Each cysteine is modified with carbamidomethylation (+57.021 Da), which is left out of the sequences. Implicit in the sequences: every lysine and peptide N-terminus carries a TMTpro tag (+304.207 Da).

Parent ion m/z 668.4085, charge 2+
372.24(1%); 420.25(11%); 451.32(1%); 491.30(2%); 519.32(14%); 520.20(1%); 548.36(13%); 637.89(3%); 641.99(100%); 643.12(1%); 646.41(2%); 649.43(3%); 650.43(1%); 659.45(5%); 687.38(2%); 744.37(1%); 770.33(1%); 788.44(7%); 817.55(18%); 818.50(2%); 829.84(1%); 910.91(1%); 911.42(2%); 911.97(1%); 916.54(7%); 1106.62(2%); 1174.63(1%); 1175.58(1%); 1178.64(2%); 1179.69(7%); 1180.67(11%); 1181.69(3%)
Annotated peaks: b1+ 420.25; y1+ 451.32; b2+ 519.32; b2+ iso1 520.20; y2+ 548.36; y3+ 649.43; y3+ iso1 650.43; b4+ 687.38; b5+ 788.44; y5+ 817.55; y5+ iso1 818.50; y6+ 916.54
What it could be:
#1 DVPATPK: very strong, 99%
Monoisotopic mass: 1334.8055 Da
Precursor error: -2.3 ppm
Share of listed intensity explained: 35%
Bonds covered: 5 of 6
Protein: MucB/RseB N-terminal domain-containing protein (KY5_4729, A0A291QE18)
Location: 197-203
Protein's organism: Streptomyces formicae
Residues the ladder does not order: P3-A4

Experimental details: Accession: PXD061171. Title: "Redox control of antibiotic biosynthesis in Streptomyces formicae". The biological material was derived from Streptomyces formicae. The sample: material: whole-cell biomass; medium: SFM agar; time: 5 days growth. The proteins had been digested by trypsin. Instrument and fragmentation method: Orbitrap Eclipse, CID. Fragment tolerance: 0.5 m/z.